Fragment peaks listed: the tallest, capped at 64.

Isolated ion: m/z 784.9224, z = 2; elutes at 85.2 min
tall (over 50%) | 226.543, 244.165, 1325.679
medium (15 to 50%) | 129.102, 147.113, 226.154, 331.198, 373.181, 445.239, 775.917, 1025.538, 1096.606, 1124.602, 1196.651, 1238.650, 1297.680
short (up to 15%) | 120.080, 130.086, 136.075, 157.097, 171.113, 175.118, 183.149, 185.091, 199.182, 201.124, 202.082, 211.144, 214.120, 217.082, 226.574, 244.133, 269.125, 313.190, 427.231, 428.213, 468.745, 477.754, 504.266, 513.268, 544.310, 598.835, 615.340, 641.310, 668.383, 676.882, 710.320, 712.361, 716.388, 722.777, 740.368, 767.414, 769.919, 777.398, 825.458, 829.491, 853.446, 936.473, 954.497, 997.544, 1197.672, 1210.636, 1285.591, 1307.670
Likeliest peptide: SERPGNVLTAVNSPK (99%)
Modifications: none
Theoretical neutral mass: 1567.8318 Da
Bond coverage: 11 of 14
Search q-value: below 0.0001
Protein: Serine-pyruvate aminotransferase/archaeal aspartate aminotransferase (Ferpe_0342, H9UAE0)
Residues whose order the peaks leave open: S1-E2, P4-N6
Labelled peaks:
| m/z | ion |
|---|---|
| 129.10 | y1-H2O |
| 130.09 | y1-NH3 |
| 147.11 | y1 |
| 157.10 | internal-SP-CO |
| 171.11 | internal-AV |
| 185.09 | internal-SP |
| 202.08 | internal-NS |
| 214.12 | internal-NV |
| 217.08 | b2 |
| 226.15 | y2-H2O |
| 244.17 | y2 |
| 269.13 | internal-PGN |
| 313.19 | y3-H2O |
| 331.20 | y3 |
| 373.18 | b3 |
| 427.23 | b8^2+ |
| 428.21 | y4-NH3 |
| 445.24 | y4 |
| 468.75 | b9-H2O^2+ |
| 477.75 | b9^2+ |
| 504.27 | b10-H2O^2+ |
| 513.27 | b10^2+ |
| 544.31 | y5 |
| 598.84 | y12^2+ |
| 615.34 | y6 |
| 641.31 | b6 |
| 668.38 | y13-NH3^2+ |
| 676.88 | y13^2+ |
| 716.39 | y7 |
| 740.37 | b7 |
| 775.92 | parent-H2O^2+ |
| 825.46 | a8 |
| 829.49 | y8 |
| 853.45 | b8 |
| 936.47 | b9-H2O |
| 954.50 | b9 |
| 997.54 | a10 |
| 1025.54 | b10 |
| 1096.61 | a11 |
| 1124.60 | b11 |
| 1196.65 | y12 |
| 1238.65 | b12 |
| 1297.68 | a13 |
| 1307.67 | b13-H2O |
| 1325.68 | b13 |

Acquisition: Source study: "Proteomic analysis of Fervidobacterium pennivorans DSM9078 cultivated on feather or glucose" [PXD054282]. The sample analysed here came from Fervidobacterium pennivorans DSM 9078. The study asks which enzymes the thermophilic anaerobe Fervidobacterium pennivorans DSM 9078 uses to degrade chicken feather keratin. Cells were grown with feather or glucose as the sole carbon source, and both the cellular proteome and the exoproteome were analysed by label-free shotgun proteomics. The sample was digested using trypsin. Run on Orbitrap Exploris 480.